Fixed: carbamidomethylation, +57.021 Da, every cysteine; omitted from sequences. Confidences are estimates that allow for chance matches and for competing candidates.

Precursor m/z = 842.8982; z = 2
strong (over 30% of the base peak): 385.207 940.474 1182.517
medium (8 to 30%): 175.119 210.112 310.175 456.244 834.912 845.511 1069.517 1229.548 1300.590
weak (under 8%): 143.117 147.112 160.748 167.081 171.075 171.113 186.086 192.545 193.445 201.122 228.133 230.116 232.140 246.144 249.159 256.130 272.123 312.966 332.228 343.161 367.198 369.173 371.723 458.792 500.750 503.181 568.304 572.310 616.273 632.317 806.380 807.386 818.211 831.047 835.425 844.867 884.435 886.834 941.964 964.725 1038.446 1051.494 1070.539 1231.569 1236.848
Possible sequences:
1. LDK[Formyl]ACEPGVDYVYK | probable, 90%
Modified residues: formylation on K3 | Theoretical neutral mass: 1683.7814 Da | Precursor neutral mass: 1683.782 Da | Order not shown by the fragments: L1-K3, P7-D10, Y11-V12
Annotation: y1 = 147.112 | a2 = 201.122 | internal K[Formyl]A = 228.133 | internal DK[Formyl] = 272.123 | y2 = 310.175 | internal DK[Formyl]A = 343.161 | b3-H2O = 367.198 | internal PGVD = 369.173 | b3 = 385.207 | b4 = 456.244 | y4 = 572.310 | b5 = 616.273 | y8 = 940.474 | y9 = 1069.517 | y10 = 1229.548 | y11 = 1300.590

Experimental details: Sample origin: Homo sapiens. Observational proteomic study comparing podocyte proteins in laser-microdissected glomeruli from kidney biopsies of adults with minimal change disease and primary focal segmental glomerulosclerosis against membranous nephropathy (proteinuric control) and time-zero kidney transplant biopsies (nonproteinuric control). Each case was processed and analysed separately by label-free LC-MS/MS. Experimental condition: material: kidney glomeruli (laser-microdissected, FFPE biopsy); clinical group: membranous nephropathy. Peptides were produced with trypsin as the protease. Data acquired on Q Exactive.